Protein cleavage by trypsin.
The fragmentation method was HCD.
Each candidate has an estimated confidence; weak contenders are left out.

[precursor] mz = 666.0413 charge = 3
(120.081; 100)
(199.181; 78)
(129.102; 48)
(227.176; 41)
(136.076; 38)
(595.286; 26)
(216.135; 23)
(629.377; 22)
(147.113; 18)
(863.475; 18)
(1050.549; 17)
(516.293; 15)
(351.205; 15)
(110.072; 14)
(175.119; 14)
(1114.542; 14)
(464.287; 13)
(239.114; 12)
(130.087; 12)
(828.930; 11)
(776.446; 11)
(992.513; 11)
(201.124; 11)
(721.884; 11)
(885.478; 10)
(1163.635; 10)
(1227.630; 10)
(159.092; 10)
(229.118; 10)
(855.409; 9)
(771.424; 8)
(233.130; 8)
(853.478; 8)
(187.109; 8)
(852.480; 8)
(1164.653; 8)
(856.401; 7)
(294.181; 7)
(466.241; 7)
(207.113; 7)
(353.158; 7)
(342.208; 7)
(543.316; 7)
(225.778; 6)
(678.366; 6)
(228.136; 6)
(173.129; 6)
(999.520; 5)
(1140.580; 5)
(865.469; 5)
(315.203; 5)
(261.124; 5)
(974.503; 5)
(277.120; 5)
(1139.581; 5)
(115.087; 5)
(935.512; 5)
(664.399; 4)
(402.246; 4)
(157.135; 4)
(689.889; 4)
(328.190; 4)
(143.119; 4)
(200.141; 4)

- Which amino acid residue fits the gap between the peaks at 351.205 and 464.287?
  Gap 113.082: leucine or isoleucine (L/I), residue mass 113.084.

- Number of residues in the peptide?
  Its length is 18 residues.

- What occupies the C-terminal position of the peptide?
  Lysine, i.e. K.

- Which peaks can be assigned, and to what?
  [(147.113, "y1 +K"), (294.181, "y2 +F"), (351.205, "y3 +G"), (464.287, "y4 +L"), (664.399, "y6 +TV"), (852.480, "y8 +ST"), (999.520, "y9 +M[+15.9949]"), (1114.542, "y10 +D"), (1227.630, "y11 +I"), (678.366, "y12(2+) +K"), (721.884, "y13(2+) +S"), (771.424, "y14(2+) +V"), (828.930, "y15(2+) +D"), (885.478, "y16(2+) +I"), (227.176, "b2 +IL"), (129.102, "y1-H2O"), (130.087, "y1-NH3"), (1050.549, "y10-CH4SO"), (1163.635, "y11-CH4SO"), (853.478, "y16-CH4SO(2+)"), (199.181, "a2"), (173.129, "int TV-CO"), (187.109, "int VS"), (201.124, "int TV"), (216.135, "int SK"), (229.118, "int ID"), (315.203, "int VSK"), (328.190, "int IDV"), (120.081, "imm F")]

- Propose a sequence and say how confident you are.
  ILIDVSKIDM[+15.9949]STTVLGFK
Chance of being right: 99%
Probable co-eluting peptide: THNLEPYFESFINNLR [z=3] - y1 175.119, b2 239.114, b3 353.158, y3 402.246, b4 466.241, y4 516.293, b5 595.286, y5 629.377, y6 776.446, y7 863.475, y8 992.513, y9 1139.581